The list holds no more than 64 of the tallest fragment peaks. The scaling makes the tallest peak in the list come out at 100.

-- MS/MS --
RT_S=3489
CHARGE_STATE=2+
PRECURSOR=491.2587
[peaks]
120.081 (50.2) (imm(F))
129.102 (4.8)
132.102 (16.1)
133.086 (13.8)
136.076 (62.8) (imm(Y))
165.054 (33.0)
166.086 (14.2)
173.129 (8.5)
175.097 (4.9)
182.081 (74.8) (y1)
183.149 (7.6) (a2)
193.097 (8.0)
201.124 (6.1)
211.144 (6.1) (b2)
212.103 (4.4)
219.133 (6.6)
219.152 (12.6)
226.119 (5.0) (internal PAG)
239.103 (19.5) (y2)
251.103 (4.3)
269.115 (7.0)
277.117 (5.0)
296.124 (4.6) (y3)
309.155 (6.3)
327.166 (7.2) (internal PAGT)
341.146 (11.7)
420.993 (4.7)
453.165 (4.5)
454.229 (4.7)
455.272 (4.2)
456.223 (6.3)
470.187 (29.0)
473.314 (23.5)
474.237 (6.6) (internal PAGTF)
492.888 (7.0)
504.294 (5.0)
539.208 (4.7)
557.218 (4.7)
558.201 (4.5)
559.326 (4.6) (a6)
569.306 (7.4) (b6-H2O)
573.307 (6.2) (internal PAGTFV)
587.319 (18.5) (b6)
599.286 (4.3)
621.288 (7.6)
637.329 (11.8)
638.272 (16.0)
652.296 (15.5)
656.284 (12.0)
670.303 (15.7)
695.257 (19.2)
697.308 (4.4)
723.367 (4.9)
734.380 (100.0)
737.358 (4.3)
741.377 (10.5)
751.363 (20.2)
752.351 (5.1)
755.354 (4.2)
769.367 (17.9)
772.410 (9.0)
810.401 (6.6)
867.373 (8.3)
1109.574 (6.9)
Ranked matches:
1. LPAGTFVGGY (confidence 70%)
2. PAGTFVGGYL (confidence 30%)
More than one peptide fits the precursor and some of the fragments.

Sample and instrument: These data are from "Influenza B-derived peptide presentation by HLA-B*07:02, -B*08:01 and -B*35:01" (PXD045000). Sample species: Homo sapiens. Sample conditions: strain: C1R.B*35:01; material: B-lymphoblastoid cells; genotype: transfected with HLA-B*35:01; treatment: uninfected; extract: HLA class I peptides immunopurified with W6/32 antibody; fraction: pool 9. The experiment did not involve protease digestion of the sample. Run on Q Exactive.